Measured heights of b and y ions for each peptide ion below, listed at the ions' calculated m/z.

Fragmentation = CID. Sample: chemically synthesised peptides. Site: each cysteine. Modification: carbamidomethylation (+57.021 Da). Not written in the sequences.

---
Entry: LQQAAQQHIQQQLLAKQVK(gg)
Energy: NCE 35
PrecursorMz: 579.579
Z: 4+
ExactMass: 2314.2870
productMz: [242.150,261.156,344.211,360.224,370.208,400.753,441.246,453.233,457.295,470.952,509.775,512.283,516.639,559.325,573.804,602.011,616.378,625.690,637.834,649.383,652.697,687.415,692.055,701.863,705.925,734.742,758.405,800.499,814.947,850.466,913.583,914.513,938.032,978.542]
i: [16,12,1,2,4,3,2,1,2,1,2,2,1,3,2,2,6,9,7,18,6,26,100,24,2,15,15,16,2,2,3,4,1,2]
assignment: ["b2+","y1+","y5++","y2+","b3+","y6++","b4+","b8++","y7++","y11+++","b9++","b5+","y12+++","y13+++","b10++","y14+++","y4+","y15+++","b11++","y10++","b17+++","y5+","y17+++","b12++","y11++","y18+++","b13++","y6+","b14++","b15++","y7+","b16++","y15++","b17++"]

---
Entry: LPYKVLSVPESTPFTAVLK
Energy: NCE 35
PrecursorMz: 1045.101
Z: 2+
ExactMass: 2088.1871
productMz: [502.302,601.371,688.377,714.455,775.471,801.487,858.501,865.972,876.519,900.555,940.032,963.551,988.559,997.608,1126.651,1189.646,1213.683,1288.715,1314.730,1375.747,1488.831,1587.899]
i: [2,4,2,8,4,6,4,2,2,56,2,3,2,1,1,100,1,11,3,17,12,5]
assignment: ["b4+","b5+","y13++","b6+","y7+","b7+","y16++","b16++","y8+","b8+","y17++","y9+","y18++","b9+","b10+","y11+","b11+","y12+","b12+","y13+","y14+","y15+"]

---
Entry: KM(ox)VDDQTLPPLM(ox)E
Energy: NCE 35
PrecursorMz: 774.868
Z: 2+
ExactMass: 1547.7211
productMz: [276.138,295.096,408.180,474.229,505.233,571.282,602.285,605.260,627.824,701.341,715.370,733.319,816.417,834.366,944.476,947.450,1044.503,1174.530,1254.640,1273.598,1401.675]
i: [1,2,1,1,4,3,100,3,17,74,2,4,2,2,4,88,5,2,4,8,3]
assignment: ["b2+","y2+","y3+","b8++","y4+","b10++","y5+","b5+","b11++","b12++","y6+","b6+","y7+","b7+","y8+","b8+","b9+","y10+","b11+","y11+","b12+"]

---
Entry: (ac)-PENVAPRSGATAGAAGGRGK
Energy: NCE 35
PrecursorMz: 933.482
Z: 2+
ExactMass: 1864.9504
productMz: [269.113,383.156,417.257,423.233,474.278,482.225,487.262,511.257,545.315,553.262,561.781,597.299,608.829,616.353,625.810,657.355,661.328,673.374,692.874,696.847,725.358,742.408,744.411,753.868,799.430,806.416,831.919,845.459,860.430,863.951,893.448,916.496,950.469,973.517,1021.506,1060.549,1122.554,1193.591,1250.612,1313.703,1321.650,1384.740,1392.687,1449.708,1506.729]
i: [2,19,3,1,4,25,1,3,11,6,1,2,1,8,2,12,2,8,8,20,2,8,5,3,100,10,49,11,46,2,10,18,2,9,4,17,7,6,10,2,9,1,8,3,5]
assignment: ["b2+","b3+","y4+","y10++","y5+","b4+","y12++","b10++","y6+","b5+","b11++","b12++","y14++","y7+","b13++","y15++","b14++","y8+","y16++","b15++","b16++","y17++","y9+","b17++","y18++","b7+","b18++","y10+","b19++","y19++","b8+","y11+","b9+","y12+","b10+","y13+","b11+","b12+","b13+","y15+","b14+","y16+","b15+","b16+","b17+"]

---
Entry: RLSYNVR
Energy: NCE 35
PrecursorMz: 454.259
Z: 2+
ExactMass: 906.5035
productMz: [175.119,260.648,270.192,274.187,276.150,317.669,319.666,357.224,367.203,376.208,388.230,520.288,551.294,634.331,638.326,733.399,751.410]
i: [73,8,14,10,28,5,2,23,12,9,19,34,15,85,65,100,81]
assignment: ["y1+","b4++","b2+","y2+","y4++","b5++","y5++","b3+","b6++","y6++","y3+","b4+","y4+","b5+","y5+","b6+","y6+"]